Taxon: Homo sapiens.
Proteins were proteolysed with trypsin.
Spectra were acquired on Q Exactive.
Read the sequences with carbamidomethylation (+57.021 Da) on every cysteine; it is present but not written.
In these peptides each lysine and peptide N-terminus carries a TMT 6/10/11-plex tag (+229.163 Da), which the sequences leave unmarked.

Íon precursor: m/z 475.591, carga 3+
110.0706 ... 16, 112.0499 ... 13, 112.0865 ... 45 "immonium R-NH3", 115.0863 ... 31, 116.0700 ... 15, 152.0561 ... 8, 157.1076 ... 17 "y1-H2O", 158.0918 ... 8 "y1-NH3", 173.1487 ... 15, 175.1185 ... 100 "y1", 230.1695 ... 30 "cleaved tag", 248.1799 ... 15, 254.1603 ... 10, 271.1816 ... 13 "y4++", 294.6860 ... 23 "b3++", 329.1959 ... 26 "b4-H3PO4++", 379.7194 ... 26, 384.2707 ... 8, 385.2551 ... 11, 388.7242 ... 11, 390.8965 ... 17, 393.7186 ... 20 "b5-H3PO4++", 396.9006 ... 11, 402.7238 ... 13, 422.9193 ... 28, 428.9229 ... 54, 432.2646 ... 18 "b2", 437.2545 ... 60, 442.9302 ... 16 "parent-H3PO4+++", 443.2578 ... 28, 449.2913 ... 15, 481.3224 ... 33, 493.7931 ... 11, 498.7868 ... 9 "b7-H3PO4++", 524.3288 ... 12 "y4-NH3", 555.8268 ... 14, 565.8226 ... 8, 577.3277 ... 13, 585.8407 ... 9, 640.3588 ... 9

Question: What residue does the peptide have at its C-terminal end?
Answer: Arginine, symbol R.

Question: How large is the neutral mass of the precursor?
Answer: That works out to 1423.751 Da: (m/z − 1.00728) × 3.

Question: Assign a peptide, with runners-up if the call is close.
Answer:
- TTRS(ph)EPIRR (95%)

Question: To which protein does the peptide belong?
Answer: Microtubule-associated protein 2 (MAP2, P11137), residues 1576 to 1584.